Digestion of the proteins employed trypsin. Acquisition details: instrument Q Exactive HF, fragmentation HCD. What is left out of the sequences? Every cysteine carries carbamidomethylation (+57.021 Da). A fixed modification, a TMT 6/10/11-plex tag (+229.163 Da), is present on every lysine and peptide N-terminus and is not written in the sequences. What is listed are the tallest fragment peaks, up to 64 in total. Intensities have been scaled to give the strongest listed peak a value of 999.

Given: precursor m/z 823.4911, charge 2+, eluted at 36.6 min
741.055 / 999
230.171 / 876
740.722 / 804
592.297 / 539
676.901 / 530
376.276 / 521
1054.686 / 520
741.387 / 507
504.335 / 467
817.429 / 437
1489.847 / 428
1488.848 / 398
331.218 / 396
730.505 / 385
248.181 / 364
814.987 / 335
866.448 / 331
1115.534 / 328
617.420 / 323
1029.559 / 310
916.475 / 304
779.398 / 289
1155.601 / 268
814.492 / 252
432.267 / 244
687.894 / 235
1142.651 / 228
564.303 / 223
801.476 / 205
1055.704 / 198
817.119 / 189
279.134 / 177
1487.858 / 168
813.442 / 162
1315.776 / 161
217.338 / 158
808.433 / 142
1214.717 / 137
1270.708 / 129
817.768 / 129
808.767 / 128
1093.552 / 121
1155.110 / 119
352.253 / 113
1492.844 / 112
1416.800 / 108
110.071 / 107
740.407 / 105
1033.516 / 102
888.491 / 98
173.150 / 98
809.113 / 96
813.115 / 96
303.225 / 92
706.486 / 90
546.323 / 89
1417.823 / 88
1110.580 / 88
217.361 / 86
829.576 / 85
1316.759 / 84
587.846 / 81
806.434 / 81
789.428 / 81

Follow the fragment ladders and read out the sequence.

The 2+ precursor ion, m/z 823.4911, has neutral mass 1644.968 Da.

For the y series, read from the C-terminus and start from water plus a proton (19.018):
y1 376.276: +357.258 = K(+229.16)
y2 504.335: +128.059 = Q
y3 617.420: +113.085 = L/I
y4 730.505: +113.085 = L/I
y5 829.576: +99.071 = V
y7 1054.686: +225.110 = a gap (could be P + Q, in either order)
y8 1214.717: +160.031 = C(+57.02)
y9 1315.776: +101.059 = T
MH+ minus the last y ion: 330.20 = T with the terminal +229.16

b series, reading in from the N-terminus, initial value a proton (1.007):
b1 331.218: +330.211 = T with the terminal +229.16
b2 432.267: +101.049 = T
b3 592.297: +160.030 = C(+57.02)
b? 916.475: +324.178 = an unread stretch
b? 1029.559: +113.084 = L/I
b? 1142.651: +113.092 = L/I
b? 1270.708: +128.057 = Q
Delta (MH+ - H2O - last b): 357.26 = K(+229.16)

From these steps alone: TTC[225.110]VLLQK. L = Leu or Ile.

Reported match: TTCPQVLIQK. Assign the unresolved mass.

PQ accounts for the 225.110 gap (calc. 225.111).
The peptide's calculated mass is 1644.964 Da.

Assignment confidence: very high, 99%
Fragment annotation: 376.276 -> y1 | 504.335 -> y2 | 617.420 -> y3 | 730.505 -> y4 | 829.576 -> y5 | 1054.686 -> y7 | 1214.717 -> y8 | 1315.776 -> y9 | 331.218 -> b1 | 432.267 -> b2 | 592.297 -> b3 | 916.475 -> b6 | 1029.559 -> b7 | 1142.651 -> b8 | 1270.708 -> b9 | 303.225 -> a1 | 564.303 -> a3 | 814.492 -> p-H2O++ | 814.987 -> p-NH3++ | 230.171 -> tag ion